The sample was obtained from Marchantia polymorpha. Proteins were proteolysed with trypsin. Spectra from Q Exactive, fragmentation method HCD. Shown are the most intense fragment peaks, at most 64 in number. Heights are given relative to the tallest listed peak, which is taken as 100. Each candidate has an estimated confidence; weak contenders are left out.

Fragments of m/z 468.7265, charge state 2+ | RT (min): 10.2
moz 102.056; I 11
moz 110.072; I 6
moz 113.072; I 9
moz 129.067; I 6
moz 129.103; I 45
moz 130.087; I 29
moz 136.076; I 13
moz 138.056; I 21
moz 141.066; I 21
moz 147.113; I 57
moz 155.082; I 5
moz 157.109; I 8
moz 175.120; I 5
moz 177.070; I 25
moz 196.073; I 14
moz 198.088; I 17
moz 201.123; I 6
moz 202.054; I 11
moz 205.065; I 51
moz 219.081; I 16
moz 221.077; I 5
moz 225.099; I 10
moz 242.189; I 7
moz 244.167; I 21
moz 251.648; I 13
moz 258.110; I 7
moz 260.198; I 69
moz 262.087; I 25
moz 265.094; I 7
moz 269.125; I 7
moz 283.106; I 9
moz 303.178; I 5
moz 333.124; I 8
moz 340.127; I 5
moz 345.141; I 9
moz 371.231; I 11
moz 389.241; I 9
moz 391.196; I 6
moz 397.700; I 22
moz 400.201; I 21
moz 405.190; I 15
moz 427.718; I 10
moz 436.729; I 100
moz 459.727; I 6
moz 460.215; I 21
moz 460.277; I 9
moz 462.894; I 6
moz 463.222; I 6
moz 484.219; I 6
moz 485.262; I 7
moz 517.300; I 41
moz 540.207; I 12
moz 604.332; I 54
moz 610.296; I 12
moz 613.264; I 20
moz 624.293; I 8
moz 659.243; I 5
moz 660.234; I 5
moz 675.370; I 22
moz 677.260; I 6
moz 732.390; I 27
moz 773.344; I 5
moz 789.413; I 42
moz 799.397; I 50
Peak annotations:
102.056,E immonium
129.067,int GA
129.103,y1-H2O
130.087,y1-NH3
141.066,b2-CH4SO
147.113,y1
177.070,a2
198.088,b3-CH4SO
205.065,b2
242.189,y2-H2O
258.110,int GAE
260.198,y2
262.087,b3
269.125,b4-CH4SO
333.124,b4
345.141,int SGAE
371.231,y3-H2O
389.241,y3
436.729,p-CH4SO^2+
459.727,p-H2O^2+
460.215,p-NH3^2+
460.277,y4
484.219,b7-CH4SO
517.300,y5
604.332,y6
613.264,b8-CH4SO
659.243,b8-H2O
675.370,y7
677.260,b8
732.390,y8
789.413,y9
Assignment: M(+15.99)GGASGAELK
ID confidence: high, 99%
Modifications: oxidation on M1 | Mass error: +0.2 ppm | Backbone bonds with an ion: 9 of 9 | Order not shown by the fragments: none